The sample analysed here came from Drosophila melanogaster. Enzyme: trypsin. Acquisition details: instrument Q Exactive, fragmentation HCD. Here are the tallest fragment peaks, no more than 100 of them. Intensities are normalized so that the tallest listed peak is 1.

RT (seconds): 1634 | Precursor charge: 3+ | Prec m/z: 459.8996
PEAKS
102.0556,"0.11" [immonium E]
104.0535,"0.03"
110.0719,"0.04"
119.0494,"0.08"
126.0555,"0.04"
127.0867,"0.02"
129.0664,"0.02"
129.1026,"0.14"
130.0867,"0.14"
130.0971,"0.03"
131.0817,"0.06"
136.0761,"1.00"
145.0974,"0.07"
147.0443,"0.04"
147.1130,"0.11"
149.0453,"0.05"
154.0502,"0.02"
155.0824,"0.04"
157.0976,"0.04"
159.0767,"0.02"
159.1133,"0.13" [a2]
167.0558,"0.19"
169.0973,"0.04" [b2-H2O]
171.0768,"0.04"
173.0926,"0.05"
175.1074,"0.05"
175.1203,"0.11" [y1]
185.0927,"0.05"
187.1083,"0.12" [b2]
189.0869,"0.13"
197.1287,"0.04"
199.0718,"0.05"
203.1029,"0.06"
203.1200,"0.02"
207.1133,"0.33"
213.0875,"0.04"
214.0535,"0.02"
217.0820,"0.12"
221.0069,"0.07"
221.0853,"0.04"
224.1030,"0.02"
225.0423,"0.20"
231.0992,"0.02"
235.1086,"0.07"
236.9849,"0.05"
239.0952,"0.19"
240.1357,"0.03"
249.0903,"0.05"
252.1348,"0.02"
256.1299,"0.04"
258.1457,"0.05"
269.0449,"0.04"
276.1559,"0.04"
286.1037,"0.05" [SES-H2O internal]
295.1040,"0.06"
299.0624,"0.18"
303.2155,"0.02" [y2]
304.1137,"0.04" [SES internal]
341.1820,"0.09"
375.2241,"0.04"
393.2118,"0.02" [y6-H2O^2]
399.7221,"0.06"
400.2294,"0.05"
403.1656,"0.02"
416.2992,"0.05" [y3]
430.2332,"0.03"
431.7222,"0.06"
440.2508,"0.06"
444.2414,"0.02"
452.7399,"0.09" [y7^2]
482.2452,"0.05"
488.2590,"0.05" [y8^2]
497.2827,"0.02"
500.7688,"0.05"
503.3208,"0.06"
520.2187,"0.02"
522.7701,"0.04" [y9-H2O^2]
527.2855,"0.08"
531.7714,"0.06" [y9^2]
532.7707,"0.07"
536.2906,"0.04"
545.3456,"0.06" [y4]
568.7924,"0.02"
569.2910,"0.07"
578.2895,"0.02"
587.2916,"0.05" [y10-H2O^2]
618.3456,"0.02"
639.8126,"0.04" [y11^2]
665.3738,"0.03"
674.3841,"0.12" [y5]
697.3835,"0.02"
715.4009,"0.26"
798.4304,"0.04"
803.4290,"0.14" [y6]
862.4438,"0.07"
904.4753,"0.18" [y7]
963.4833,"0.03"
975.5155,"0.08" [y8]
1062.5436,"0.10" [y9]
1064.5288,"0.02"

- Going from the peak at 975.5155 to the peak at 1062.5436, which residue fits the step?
  The residue matching the gap of 87.0281 is serine (S), residue mass 87.0320.

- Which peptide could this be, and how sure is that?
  {"VSESATEEEIKR": "firm"}

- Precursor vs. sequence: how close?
  The error is -1.0 ppm relative to the theoretical m/z of 459.9001.

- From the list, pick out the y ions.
  y1, y2, y3, y4, y5, y6, y7, y8, y9 and y11.

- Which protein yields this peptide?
  Protein Pixie (pix, Q9VSS1), residues 341 to 352.